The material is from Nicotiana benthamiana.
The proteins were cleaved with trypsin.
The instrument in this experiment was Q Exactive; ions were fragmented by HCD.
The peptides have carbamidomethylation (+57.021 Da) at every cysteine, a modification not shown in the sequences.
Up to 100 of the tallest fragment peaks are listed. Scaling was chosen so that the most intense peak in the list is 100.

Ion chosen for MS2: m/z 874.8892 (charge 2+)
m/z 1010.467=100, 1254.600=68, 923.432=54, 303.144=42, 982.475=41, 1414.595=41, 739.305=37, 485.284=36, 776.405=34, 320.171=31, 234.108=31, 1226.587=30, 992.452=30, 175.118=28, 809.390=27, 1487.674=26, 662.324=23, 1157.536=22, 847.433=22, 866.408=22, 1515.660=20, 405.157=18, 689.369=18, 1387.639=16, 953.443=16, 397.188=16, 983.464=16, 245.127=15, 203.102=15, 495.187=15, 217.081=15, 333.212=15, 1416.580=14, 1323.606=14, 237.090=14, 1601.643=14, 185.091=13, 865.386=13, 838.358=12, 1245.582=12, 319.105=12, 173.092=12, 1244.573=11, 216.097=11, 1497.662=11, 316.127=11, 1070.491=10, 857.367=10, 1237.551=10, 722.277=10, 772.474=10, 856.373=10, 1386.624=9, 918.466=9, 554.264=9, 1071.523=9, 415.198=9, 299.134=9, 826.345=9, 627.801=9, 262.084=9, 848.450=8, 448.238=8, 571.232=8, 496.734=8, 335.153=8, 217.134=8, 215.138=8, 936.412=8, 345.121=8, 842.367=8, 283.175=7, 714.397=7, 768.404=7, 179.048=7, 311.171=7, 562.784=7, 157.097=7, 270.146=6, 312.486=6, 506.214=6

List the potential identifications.
YRPSSAFNSPFCTTN (confidence 99%)

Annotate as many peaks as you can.
157.10 is internal PS-CO, 185.09 is internal PS, 203.10 is internal TT, 216.10 is y2-H2O, 217.08 is y2-NH3, 217.13 is internal PF-CO, 234.11 is y2, 245.13 is internal PF, 262.08 is internal CT, 299.13 is internal NSP, 303.14 is b2-NH3, 320.17 is b2, 335.15 is y3, 405.16 is internal PFC, 495.19 is y4, 496.73 is b9-H2O(2+), 554.26 is b10(2+), 627.80 is b11(2+), 662.32 is b6, 722.28 is y6-NH3, 739.31 is y6, 809.39 is b7, 826.35 is y7, 923.43 is b8, 982.48 is a9, 992.45 is b9-H2O, 1010.47 is b9, 1226.59 is a11, 1237.55 is b11-NH3, 1254.60 is b11, 1487.67 is a13, 1497.66 is b13-H2O, 1515.66 is b13

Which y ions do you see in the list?
y2, y3, y4, y6 and y7.